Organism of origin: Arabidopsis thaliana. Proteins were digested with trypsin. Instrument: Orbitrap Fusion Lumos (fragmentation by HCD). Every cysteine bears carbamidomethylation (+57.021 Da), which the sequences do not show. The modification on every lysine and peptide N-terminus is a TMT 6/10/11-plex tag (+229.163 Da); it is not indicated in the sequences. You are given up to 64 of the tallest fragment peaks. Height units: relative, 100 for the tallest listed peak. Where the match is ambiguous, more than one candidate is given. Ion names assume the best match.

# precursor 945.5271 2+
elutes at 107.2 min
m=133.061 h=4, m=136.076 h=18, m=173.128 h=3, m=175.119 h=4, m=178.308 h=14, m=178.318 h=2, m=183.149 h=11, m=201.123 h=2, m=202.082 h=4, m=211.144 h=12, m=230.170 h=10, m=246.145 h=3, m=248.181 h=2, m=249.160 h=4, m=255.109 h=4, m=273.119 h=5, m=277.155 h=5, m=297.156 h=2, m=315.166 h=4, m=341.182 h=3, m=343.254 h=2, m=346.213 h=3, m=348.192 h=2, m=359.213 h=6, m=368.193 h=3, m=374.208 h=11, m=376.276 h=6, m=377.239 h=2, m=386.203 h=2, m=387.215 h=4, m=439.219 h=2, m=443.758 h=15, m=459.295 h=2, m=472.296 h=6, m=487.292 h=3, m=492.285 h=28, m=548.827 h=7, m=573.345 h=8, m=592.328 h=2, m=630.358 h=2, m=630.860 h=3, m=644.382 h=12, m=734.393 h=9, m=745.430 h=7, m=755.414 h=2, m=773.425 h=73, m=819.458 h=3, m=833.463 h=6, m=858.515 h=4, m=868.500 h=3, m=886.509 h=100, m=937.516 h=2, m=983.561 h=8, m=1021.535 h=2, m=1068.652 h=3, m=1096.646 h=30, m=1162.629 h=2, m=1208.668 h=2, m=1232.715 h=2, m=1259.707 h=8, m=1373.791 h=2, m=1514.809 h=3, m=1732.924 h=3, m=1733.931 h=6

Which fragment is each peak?
133.061 → y1
246.145 → y2
359.213 → b1
472.296 → b2
573.345 → b3
644.382 → b4
773.425 → b5
886.509 → b6
983.561 → b7
1096.646 → b8
1259.707 → b9
315.166 → y3-H2O
1514.809 → y14-NH3
755.414 → b5-H2O
868.500 → b6-H2O
745.430 → a5
858.515 → a6
1068.652 → a8
173.128 → int(SL-CO)
183.149 → int(LP-CO)
201.123 → int(SL)
202.082 → int(NS)
211.144 → int(LP)
249.160 → int(IY-CO)
255.109 → int(ANS-H2O)
273.119 → int(ANS)
277.155 → int(IY)
348.192 → int(YLA)
374.208 → int(PIY)
386.203 → int(LANS)
487.292 → int(LPIY)
136.076 → Y immonium
230.170 → whole tag

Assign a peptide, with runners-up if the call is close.
EITAELPIYLANSLN
Estimated confidence: 0.99

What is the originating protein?
Threonine synthase 1, chloroplastic (TS1, Q9S7B5), residues 290 to 304; the same sequence is also encoded elsewhere (other genes: 1).

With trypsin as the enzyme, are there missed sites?
None present.